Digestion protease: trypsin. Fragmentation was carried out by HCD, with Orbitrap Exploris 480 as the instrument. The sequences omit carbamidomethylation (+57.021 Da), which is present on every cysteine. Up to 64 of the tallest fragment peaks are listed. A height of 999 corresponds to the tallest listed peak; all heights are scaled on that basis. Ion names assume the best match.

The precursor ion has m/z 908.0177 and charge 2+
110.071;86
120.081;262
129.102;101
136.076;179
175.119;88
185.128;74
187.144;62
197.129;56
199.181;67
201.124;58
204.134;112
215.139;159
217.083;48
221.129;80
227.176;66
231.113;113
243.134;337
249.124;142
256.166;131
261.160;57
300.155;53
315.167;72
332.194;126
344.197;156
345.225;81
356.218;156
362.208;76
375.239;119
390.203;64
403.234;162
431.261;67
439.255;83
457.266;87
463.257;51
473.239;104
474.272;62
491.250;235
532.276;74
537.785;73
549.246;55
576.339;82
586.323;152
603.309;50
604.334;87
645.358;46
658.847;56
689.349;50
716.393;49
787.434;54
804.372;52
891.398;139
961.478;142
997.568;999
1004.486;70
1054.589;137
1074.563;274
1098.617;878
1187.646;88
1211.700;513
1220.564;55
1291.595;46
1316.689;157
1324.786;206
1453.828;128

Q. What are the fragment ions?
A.
175.119: y1
345.225: y3
474.272: y4
603.309: y5
716.393: y6
787.434: y7
997.568: y9
1098.617: y10
1211.700: y11
1324.786: y12
1453.828: y13
249.124: b2
362.208: b3
491.250: b4
604.334: b5
231.113: b2-H2O
344.197: b3-H2O
473.239: b4-H2O
586.323: b5-H2O
221.129: a2
463.257: a4
576.339: a5
185.128: int. IA
187.144: int. TI-CO
197.129: int. TI-H2O
199.181: int. LI-CO
215.139: int. TI
227.176: int. LI
243.134: int. IE
300.155: int. EGL
356.218: int. IEL
457.266: int. TIEL
120.081: immonium F

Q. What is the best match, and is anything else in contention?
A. FTIELITPIAIEEGLR
Match confidence: 0.99
Looks chimeric with: TFYHPTTLLIEIADTLSDEEVQGK, charge 3, m/z 907.46; its peaks: y2 204.134, y3 332.194, y4 431.261, b4 549.246, y6 689.349, y7 804.372, b8 961.478, y9 1004.486, b9 1074.563, b10 1187.646, y11 1220.564, y12 1291.595, b11 1316.689